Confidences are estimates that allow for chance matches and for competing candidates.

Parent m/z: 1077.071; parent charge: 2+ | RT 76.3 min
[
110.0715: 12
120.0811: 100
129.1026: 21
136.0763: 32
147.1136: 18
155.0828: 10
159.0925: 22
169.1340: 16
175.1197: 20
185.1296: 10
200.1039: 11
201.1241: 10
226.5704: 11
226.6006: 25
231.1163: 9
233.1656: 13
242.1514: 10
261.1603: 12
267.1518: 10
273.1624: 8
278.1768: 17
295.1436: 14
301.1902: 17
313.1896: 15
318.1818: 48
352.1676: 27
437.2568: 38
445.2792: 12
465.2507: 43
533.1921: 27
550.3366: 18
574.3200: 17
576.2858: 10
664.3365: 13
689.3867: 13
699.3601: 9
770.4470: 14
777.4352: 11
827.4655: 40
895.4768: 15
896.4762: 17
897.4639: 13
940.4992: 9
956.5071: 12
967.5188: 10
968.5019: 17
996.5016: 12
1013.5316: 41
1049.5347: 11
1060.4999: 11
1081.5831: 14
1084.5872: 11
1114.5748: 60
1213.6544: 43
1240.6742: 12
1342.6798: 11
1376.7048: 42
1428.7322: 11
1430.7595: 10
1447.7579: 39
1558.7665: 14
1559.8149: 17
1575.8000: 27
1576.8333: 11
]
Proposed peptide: LGFFIQAYVTGEGPVENLAK, 99%
Elemental formula: C101H153N23O29
Observed mass: 2152.127 Da
Order taken from the database: L1-F3, P14-V15, N17-A19
Ion assignments: 120.0811 = imm. F, 1114.5748 = y11, 318.1818 = b3, 465.2507 = b4, 1213.6544 = y12, 1376.7048 = y13, 1013.5316 = y10, 827.4655 = y8, 1447.7579 = y14, 437.2568 = a4, 136.0763 = imm. Y, 1575.8000 = y15, 352.1676 = int GFF, 129.1026 = y1-H2O, 147.1136 = y1, 574.3200 = y5, 313.1896 = int IQA, 770.4470 = y7, 295.1436 = int FF, 1558.7665 = y15-NH3, 233.1656 = int FI-CO, 261.1603 = int FI, 956.5071 = y9, 445.2792 = y4, 996.5016 = y10-NH3, 200.1039 = int QA, 777.4352 = b7, 185.1296 = int LA, 242.1514 = int IQ, 267.1518 = int FF-CO, 201.1241 = y2-NH3, 155.0828 = int GP, 940.4992 = b8

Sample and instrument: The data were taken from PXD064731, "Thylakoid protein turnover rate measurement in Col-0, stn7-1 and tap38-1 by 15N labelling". The sample analysed here came from Arabidopsis thaliana. The sample: strain: Col-0; genotype: wild type; treatment: 15N metabolic labelling. Enzyme used for proteolysis: trypsin. The mass spectrometer used was Orbitrap Exploris 240, with HCD as the fragmentation method.